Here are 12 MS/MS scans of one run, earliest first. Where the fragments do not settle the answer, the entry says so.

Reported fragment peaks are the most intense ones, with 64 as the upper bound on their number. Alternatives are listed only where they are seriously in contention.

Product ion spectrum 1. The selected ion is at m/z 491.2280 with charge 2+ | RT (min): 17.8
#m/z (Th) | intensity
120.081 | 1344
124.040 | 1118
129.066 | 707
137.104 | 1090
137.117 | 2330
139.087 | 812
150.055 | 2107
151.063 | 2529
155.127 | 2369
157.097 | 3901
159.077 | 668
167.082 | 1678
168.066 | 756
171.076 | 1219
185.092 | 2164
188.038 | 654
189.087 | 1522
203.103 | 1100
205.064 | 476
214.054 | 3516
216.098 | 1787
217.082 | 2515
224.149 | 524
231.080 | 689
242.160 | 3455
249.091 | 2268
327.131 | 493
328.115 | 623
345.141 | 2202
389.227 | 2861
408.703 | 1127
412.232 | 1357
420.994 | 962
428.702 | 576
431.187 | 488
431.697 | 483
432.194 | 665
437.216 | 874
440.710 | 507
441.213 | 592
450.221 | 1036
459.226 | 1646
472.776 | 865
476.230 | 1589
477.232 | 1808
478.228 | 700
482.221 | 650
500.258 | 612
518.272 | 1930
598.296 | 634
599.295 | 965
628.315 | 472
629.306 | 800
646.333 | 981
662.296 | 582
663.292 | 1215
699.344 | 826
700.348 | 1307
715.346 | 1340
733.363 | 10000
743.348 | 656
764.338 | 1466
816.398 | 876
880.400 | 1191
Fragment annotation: 120.08 = immonium F; 137.12 = y(1)-H2O; 155.13 = y(1); 185.09 = b(2)-CH4SO; 224.15 = y(2)-H2O; 231.08 = b(2)-H2O; 242.16 = y(2); 249.09 = b(2); 327.13 = internal SQE-H2O; 345.14 = internal SQE; 389.23 = y(3); 431.70 = y(7)-H2O^2; 432.19 = y(7)-NH3^2; 459.23 = precursor-CH4SO^2; 482.22 = precursor-H2O^2; 500.26 = y(4)-H2O; 518.27 = y(4); 628.32 = y(5)-H2O; 629.31 = y(5)-NH3; 646.33 = y(5); 715.35 = y(6)-H2O; 733.36 = y(6); 816.40 = y(7)-CH4SO; 880.40 = y(7)
Leading candidate: TM[+15.9949]SQEFSK[+8.0142]
Reliability: 0.99

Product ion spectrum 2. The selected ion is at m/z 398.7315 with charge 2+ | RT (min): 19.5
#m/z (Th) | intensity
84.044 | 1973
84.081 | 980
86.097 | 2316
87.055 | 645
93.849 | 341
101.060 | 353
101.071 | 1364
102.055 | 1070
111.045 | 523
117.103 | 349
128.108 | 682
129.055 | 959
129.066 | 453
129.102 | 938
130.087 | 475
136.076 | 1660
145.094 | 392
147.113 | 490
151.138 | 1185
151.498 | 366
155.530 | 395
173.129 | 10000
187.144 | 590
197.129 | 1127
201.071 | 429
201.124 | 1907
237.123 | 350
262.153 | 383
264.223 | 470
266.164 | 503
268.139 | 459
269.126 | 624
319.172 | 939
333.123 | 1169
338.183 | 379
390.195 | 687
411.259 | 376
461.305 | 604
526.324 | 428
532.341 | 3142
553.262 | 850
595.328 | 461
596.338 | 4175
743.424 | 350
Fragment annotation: 86.10 = immonium L/I; 87.06 = immonium N; 151.14 = y(1); 173.13 = a(2); 201.12 = b(2); 264.22 = y(2); 333.12 = internal ANM[+15.9949]; 411.26 = y(3); 461.31 = y(4)-CH4SO; 532.34 = y(5)-CH4SO; 596.34 = y(5)
Leading candidate: TVANM[+15.9949]IK[+4.0251]
Reliability: 0.98

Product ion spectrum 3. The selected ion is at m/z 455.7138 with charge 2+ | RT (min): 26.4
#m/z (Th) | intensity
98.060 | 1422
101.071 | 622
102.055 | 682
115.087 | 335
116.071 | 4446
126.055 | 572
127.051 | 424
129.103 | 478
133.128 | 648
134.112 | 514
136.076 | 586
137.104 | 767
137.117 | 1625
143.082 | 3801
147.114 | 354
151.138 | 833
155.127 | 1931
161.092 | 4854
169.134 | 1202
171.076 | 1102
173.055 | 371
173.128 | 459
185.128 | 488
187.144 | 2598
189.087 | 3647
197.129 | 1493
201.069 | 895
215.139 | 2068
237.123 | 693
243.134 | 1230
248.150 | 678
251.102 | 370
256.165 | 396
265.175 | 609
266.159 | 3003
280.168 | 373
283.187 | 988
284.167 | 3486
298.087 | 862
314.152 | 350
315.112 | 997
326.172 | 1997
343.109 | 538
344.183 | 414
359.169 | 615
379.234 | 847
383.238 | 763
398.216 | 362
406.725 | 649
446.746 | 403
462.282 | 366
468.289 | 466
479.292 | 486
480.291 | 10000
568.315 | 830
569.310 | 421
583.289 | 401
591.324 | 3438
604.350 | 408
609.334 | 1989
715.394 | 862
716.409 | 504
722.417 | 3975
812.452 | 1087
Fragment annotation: 101.07 = immonium Q; 137.12 = y(1)-H2O; 155.13 = y(1); 265.18 = y(2)-H2O; 266.16 = y(2)-NH3; 283.19 = y(2); 315.11 = a(2); 343.11 = b(2); 398.22 = y(3); 568.32 = y(5)
Leading candidate: NC[+125.0477]LGDQK[+8.0142]
Reliability: 0.55

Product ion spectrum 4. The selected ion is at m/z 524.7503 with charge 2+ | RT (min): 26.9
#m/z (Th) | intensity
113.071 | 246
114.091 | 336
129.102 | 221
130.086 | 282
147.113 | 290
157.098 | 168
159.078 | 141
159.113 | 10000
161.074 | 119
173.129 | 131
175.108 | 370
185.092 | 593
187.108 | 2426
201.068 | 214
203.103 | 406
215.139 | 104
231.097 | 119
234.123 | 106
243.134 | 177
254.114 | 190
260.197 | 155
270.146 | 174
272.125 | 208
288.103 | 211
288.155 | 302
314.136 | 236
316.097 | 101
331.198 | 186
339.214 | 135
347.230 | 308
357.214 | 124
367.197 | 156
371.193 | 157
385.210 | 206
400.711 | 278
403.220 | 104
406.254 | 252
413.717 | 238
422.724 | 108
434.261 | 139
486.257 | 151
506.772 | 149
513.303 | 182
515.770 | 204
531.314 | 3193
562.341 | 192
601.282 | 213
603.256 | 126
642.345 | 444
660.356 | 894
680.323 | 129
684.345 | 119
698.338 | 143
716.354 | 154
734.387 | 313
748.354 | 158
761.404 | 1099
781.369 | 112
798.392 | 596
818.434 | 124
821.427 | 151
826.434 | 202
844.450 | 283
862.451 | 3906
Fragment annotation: 159.11 = a(2); 187.11 = b(2); 339.21 = y(3); 486.26 = y(4); 601.28 = y(5); 748.35 = y(6); 798.39 = y(7)-CH4SO
Leading candidate: SVNFDM[+15.9949]TSK[+4.0251]
Reliability: 0.45

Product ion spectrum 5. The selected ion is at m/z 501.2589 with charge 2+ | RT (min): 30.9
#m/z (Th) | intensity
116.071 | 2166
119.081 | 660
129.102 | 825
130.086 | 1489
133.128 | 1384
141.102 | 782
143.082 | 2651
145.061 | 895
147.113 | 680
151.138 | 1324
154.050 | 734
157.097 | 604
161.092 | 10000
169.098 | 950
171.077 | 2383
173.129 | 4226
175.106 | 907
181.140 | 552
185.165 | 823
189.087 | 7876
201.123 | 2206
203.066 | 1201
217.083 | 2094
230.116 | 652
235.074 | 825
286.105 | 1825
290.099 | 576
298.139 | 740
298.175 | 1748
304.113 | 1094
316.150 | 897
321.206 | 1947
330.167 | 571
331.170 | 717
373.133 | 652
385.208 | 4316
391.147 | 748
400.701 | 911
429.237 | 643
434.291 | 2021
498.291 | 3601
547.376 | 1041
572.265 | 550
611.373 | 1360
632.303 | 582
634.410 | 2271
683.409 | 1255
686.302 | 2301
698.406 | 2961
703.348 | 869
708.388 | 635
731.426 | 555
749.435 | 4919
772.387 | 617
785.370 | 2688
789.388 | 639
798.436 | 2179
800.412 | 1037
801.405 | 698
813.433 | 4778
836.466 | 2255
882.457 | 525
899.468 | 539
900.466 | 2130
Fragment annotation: 133.13 = y(1)-H2O; 151.14 = y(1); 161.09 = a(2); 171.08 = b(2)-H2O; 173.13 = internal SL-CO; 189.09 = b(2); 201.12 = internal SL; 203.07 = internal SD; 235.07 = internal SM[+15.9949]; 286.11 = b(3)-H2O; 290.10 = internal SDS; 298.14 = internal DSL-H2O; 298.18 = y(2); 304.11 = b(3); 316.15 = internal DSL; 321.21 = y(3)-CH4SO; 373.13 = b(4)-H2O; 385.21 = y(3); 391.15 = b(4); 429.24 = internal DSLL; 434.29 = y(4)-CH4SO; 498.29 = y(4); 547.38 = y(5)-CH4SO; 611.37 = y(5); 634.41 = y(6)-CH4SO; 698.41 = y(6); 749.44 = y(7)-CH4SO; 813.43 = y(7); 836.47 = y(8)-CH4SO; 882.46 = y(8)-H2O; 900.47 = y(8)
Leading candidate: TSDSLLSM[+15.9949]K[+4.0251]
Reliability: 0.99

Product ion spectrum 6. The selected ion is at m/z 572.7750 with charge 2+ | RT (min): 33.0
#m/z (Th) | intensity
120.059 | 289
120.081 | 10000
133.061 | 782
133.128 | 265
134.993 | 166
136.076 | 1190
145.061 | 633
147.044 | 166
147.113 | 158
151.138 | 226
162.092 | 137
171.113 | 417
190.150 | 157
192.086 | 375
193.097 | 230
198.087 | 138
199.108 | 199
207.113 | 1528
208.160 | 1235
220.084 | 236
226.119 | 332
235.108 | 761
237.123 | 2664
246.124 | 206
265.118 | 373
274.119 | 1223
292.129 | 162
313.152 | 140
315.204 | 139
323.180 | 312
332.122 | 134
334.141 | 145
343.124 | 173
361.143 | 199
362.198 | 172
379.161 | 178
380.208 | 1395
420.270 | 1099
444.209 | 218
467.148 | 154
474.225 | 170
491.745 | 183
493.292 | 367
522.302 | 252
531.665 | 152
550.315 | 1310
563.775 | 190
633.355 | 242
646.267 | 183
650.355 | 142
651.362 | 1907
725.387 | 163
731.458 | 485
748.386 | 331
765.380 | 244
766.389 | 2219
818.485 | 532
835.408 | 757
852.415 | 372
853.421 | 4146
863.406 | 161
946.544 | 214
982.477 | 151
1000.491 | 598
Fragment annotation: 120.08 = immonium F; 133.13 = y(1)-H2O; 145.06 = b(2); 151.14 = y(1); 171.11 = internal GL; 190.15 = y(2)-H2O; 207.11 = internal SF-CO; 208.16 = y(2); 235.11 = internal SF; 274.12 = b(3)-H2O; 292.13 = b(3); 362.20 = y(4)-H2O; 379.16 = b(4); 380.21 = y(4); 491.75 = y(10)-H2O^2; 493.29 = y(5); 550.32 = y(6); 563.78 = precursor-H2O^2; 633.36 = y(7)-H2O; 651.36 = y(7); 766.39 = y(8); 835.41 = y(9)-H2O; 853.42 = y(9); 982.48 = y(10)-H2O; 1000.49 = y(10)
Leading candidate: GSFSDTGLGDGK[+4.0251]
Reliability: 0.99

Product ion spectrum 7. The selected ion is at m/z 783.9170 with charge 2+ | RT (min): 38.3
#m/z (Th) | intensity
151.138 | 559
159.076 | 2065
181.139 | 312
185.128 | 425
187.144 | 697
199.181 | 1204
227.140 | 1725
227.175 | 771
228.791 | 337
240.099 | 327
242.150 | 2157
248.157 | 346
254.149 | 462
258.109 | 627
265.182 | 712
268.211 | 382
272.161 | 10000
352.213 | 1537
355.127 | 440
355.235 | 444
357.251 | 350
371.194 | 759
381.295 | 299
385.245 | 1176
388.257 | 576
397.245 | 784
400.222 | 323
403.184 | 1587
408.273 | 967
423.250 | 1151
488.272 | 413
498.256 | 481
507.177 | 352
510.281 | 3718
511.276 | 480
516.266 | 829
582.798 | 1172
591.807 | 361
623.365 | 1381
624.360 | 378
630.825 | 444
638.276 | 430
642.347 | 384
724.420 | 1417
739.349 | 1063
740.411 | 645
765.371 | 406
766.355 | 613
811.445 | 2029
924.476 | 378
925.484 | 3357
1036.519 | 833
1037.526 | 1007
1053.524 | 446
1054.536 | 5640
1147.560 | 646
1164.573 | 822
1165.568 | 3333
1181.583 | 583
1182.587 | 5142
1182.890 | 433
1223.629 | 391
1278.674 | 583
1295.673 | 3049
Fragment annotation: 151.14 = y(1); 159.08 = b(2); 185.13 = internal AI; 199.18 = internal IL-CO; 227.18 = internal IL; 240.10 = internal QE-H2O; 242.15 = internal LQ; 248.16 = y(2)-NH3; 254.15 = b(3)-H2O; 258.11 = internal QE; 265.18 = y(2); 272.16 = b(3); 352.21 = y(3); 355.24 = internal ILQ; 357.25 = a(4); 371.19 = internal LQE; 385.25 = b(4); 423.25 = y(4); 510.28 = y(5); 582.80 = y(11)-H2O^2; 591.81 = y(11)^2; 623.37 = y(6); 642.35 = b(6); 724.42 = y(7); 740.41 = y(14)^2; 811.45 = y(8); 925.48 = y(9); 1036.52 = y(10)-H2O; 1037.53 = y(10)-H2O+i; 1054.54 = y(10); 1164.57 = y(11)-H2O; 1165.57 = y(11)-NH3; 1182.59 = y(11); 1295.67 = y(12)
Leading candidate: SAILQENSTLSASNK[+4.0251]
Reliability: 0.99

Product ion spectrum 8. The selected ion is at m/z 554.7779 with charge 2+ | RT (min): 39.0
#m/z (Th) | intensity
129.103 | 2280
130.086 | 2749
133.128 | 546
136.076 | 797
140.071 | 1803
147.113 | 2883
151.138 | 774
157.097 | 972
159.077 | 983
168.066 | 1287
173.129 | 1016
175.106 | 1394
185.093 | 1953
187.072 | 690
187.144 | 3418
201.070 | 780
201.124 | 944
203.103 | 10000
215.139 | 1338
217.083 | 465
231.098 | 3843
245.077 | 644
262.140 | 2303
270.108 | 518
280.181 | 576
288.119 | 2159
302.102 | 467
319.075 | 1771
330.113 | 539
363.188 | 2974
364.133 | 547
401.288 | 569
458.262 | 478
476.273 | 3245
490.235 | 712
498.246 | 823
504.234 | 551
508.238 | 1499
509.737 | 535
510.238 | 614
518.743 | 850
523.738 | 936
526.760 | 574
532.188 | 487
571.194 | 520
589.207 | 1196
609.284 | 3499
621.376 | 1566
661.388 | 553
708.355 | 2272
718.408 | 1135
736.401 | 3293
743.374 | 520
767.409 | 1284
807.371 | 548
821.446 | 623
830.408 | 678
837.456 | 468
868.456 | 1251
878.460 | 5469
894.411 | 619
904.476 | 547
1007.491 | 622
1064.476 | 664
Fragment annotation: 133.13 = y(1)-H2O; 151.14 = y(1); 203.10 = a(2); 231.10 = b(2); 270.11 = b(3)-H2O; 280.18 = y(2); 288.12 = b(3); 508.24 = y(3); 609.28 = y(4); 708.36 = y(5); 821.45 = y(6); 878.46 = y(7)
Leading candidate: TEGLVTC[+125.0477]EK[+4.0251]
Reliability: 0.90

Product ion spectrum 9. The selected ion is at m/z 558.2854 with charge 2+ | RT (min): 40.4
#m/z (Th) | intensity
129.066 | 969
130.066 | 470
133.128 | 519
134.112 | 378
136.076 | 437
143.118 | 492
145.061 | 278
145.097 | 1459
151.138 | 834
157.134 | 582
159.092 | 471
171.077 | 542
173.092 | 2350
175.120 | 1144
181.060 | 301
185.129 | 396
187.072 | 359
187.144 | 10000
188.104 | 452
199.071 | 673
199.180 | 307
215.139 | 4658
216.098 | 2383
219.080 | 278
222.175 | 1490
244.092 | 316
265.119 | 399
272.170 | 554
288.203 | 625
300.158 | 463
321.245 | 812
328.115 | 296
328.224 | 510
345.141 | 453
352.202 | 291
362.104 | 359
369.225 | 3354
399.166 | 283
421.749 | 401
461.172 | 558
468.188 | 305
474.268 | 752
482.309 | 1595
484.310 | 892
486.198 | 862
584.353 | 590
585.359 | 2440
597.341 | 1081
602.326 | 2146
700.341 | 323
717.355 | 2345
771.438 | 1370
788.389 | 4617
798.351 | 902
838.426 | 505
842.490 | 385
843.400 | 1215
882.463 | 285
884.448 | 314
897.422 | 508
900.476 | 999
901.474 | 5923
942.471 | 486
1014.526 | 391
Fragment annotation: 133.13 = y(1)-H2O; 134.11 = y(1)-NH3; 136.08 = immonium Y; 151.14 = y(1); 159.09 = immonium W; 188.10 = a(2); 199.07 = b(2)-NH3; 216.10 = b(2); 222.18 = y(2); 321.25 = y(3); 328.12 = b(3)-NH3; 345.14 = b(3); 484.31 = y(4); 585.36 = y(5); 771.44 = y(6); 882.46 = y(7)-H2O; 900.48 = y(7); 1014.53 = y(8)
Leading candidate: TNEWTYVAK[+4.0251]
Reliability: 0.99

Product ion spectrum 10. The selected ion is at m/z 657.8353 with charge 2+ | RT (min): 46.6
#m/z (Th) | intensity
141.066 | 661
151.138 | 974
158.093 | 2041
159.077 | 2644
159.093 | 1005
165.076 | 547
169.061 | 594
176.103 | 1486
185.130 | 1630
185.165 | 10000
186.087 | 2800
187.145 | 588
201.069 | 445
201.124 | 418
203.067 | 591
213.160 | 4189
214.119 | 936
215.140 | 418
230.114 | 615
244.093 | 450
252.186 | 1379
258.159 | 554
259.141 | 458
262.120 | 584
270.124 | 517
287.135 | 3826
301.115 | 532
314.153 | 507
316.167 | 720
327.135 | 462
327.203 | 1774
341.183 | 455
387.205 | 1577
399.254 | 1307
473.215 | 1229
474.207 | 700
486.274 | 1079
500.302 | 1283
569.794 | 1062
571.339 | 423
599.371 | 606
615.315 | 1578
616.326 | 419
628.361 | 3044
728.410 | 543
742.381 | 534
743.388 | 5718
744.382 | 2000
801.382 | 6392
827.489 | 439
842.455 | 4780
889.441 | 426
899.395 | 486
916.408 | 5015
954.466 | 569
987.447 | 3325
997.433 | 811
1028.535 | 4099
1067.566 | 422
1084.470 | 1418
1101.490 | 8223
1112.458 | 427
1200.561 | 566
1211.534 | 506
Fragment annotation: 141.07 = b(2)-H2O; 151.14 = y(1); 159.08 = b(2); 159.09 = immonium W; 230.11 = internal GAT; 244.09 = internal DGA; 252.19 = y(2); 259.14 = a(3); 287.14 = b(3); 399.25 = y(3); 473.22 = b(4); 500.30 = y(4); 569.79 = y(10)-H2O^2; 571.34 = y(5); 628.36 = y(6); 743.39 = y(7); 842.46 = y(8); 899.40 = b(9)-NH3; 916.41 = b(9); 1028.54 = y(9)
Leading candidate: TGQWVDGATFTK[+4.0251]
Reliability: 0.99

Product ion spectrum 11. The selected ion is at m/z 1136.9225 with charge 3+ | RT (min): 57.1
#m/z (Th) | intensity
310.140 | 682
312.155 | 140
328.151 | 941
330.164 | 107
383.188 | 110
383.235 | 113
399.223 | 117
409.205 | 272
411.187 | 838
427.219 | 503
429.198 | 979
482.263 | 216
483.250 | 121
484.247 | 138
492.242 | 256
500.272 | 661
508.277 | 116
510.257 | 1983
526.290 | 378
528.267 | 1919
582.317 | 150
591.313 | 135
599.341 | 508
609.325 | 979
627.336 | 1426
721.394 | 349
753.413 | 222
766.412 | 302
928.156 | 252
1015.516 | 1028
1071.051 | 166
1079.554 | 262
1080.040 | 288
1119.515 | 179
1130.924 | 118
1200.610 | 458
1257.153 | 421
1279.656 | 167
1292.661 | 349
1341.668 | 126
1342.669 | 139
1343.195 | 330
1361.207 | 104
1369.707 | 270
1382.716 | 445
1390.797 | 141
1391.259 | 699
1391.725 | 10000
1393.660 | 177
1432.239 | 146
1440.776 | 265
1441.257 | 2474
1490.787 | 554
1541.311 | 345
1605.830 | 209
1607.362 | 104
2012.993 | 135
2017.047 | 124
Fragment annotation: 310.14 = b(3)-H2O; 312.16 = internal ETV-H2O; 328.15 = b(3); 330.16 = internal ETV; 411.19 = b(4)-H2O; 427.22 = internal PETV; 429.20 = b(4); 500.27 = a(5); 510.26 = b(5)-H2O; 526.29 = internal PETVV; 528.27 = b(5); 599.34 = a(6); 609.33 = b(6)-H2O; 627.34 = b(6); 721.39 = y(13)^2; 766.41 = y(7); 1015.52 = y(19)^2; 1079.55 = y(20)^2; 1130.92 = precursor-H2O^3; 1200.61 = y(22)^2; 1257.15 = y(23)^2; 1279.66 = y(12); 1292.66 = y(24)^2; 1343.20 = y(25)^2; 1382.72 = y(26)-H2O^2; 1391.73 = y(26)^2; 1432.24 = y(27)-H2O^2; 1441.26 = y(27)^2; 1490.79 = y(28)^2; 1541.31 = y(29)^2; 1605.83 = y(30)^2; 2012.99 = y(19)-NH3
Leading candidate: TPETVVPTALELQPSTSTDR[+6.0201]PVTSEPTSQATR[+6.0201]
Reliability: 0.90

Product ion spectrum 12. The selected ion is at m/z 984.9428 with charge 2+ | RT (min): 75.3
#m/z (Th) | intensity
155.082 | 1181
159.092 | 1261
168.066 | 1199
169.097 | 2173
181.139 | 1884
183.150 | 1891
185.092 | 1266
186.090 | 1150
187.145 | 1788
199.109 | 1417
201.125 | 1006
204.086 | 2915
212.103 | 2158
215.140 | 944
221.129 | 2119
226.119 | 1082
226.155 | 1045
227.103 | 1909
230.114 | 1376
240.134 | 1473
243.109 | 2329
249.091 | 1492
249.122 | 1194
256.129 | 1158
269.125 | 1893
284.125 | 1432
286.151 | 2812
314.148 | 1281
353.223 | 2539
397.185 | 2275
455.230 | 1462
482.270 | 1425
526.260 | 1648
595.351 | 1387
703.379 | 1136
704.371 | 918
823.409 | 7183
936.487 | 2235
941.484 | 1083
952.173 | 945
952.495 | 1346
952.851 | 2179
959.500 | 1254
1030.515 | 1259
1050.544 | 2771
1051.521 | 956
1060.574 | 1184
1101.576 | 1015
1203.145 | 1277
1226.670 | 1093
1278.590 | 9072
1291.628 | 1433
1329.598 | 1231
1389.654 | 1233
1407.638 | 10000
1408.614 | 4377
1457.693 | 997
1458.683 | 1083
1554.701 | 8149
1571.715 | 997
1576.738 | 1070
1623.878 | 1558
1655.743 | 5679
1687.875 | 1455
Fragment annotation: 181.14 = y(1); 186.09 = b(3); 212.10 = internal GAT-H2O; 221.13 = internal TF-CO; 230.11 = internal GAT; 243.11 = b(4); 249.12 = internal TF; 286.15 = a(5); 314.15 = b(5); 353.22 = y(3); 397.19 = b(6)-H2O; 455.23 = internal IC[+125.0477]L; 482.27 = y(4); 595.35 = y(5); 823.41 = y(6); 936.49 = y(7); 1050.54 = y(8); 1278.59 = y(9); 1407.64 = y(10); 1554.70 = y(11); 1655.74 = y(12)
Leading candidate: GGAGATFEC[+125.0477]NIC[+125.0477]LETAR[+6.0201]
Reliability: 0.90

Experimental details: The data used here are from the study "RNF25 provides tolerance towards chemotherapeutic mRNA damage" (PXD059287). The material is from Homo sapiens. Protein digestion was performed with trypsin. Recorded with HCD fragmentation (instrument: Q Exactive Plus).